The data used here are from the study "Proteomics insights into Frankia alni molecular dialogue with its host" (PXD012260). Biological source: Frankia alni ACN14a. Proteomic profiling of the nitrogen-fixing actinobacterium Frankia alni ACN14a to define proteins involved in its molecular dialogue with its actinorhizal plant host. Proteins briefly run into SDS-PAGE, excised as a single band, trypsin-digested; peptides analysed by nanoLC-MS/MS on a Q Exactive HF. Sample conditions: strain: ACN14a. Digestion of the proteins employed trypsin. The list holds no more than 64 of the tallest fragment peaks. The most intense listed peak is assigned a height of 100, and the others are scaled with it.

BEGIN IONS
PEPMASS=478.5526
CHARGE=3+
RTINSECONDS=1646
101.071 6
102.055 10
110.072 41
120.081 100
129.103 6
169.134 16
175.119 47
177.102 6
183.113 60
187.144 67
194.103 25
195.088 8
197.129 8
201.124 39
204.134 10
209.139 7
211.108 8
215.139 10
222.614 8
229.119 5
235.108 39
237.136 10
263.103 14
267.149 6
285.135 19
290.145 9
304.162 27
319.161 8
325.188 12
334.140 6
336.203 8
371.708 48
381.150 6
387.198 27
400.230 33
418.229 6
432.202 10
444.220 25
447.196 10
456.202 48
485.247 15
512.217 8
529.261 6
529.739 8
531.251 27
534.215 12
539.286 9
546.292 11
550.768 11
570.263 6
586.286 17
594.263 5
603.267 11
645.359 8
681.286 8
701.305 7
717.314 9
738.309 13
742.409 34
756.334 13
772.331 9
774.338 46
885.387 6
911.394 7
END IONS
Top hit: EVFFHGGESGPDR, secure, 99%
Matched intensity: 49%; Cleavages seen: 10 of 12; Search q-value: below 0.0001; Protein: Glycosyl hydrolase (glgX, Q0RDG1); Location: 617-629; Species: Frankia alni; Observed mass: 1432.636 Da; Stretches of unproven order: E1-V2, G7-E8
Interpreted peaks: 120.08 is F immonium, 456.20 is y9(2+), 175.12 is y1, 774.34 is y8, 110.07 is H immonium, 201.12 is a2, 387.20 is y3, 531.25 is y5, 194.10 is y3(2+), 444.22 is y4, 285.14 is internal FH, 603.27 is y11(2+), 102.06 is a1, 447.20 is y9-H2O(2+), 432.20 is internal FFH, 717.31 is y7, 290.15 is y2, 222.61 is y4(2+), 211.11 is b2-H2O, 529.74 is y10(2+), 195.09 is internal HG, 911.39 is y9, 885.39 is b8-H2O, 381.15 is internal HGGE, 229.12 is b2, 594.26 is y11-H2O(2+)
Likely also present: HVVVGTTGFDDER (3+, m/z 477.90): 237.14 is b2, 304.16 is y2, 336.20 is b3, 534.22 is y4, 681.29 is y5, 738.31 is y6